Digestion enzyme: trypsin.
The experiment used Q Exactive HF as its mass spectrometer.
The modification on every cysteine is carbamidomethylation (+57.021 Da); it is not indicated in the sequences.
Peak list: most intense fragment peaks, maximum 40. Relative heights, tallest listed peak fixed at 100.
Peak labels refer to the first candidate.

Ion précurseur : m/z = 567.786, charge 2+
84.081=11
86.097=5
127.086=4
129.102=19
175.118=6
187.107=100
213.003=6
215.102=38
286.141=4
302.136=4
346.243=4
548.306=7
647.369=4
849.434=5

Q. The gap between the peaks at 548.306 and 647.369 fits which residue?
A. A gap of 99.063 fits valine (V), residue mass 99.068.

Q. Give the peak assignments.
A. {"346.24": "y3 +KAK", "548.31": "y5 +SD", "647.37": "y6 +V", "849.43": "y8 +SD", "215.10": "b2 +DV", "286.14": "b3 +A", "129.10": "y1-H2O", "187.11": "a2", "302.14": "internal SDV", "84.08": "imm(K-NH3)"}

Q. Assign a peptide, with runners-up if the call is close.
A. {"DVASDVSDKAK": 0.99}

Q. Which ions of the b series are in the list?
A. b2 and b3.

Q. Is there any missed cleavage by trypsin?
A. Missed sites: 1, after K9.

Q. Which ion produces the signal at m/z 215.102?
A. The peak at m/z 215.102 belongs to b2, i.e. the first 2 residues (DV), charge 1+.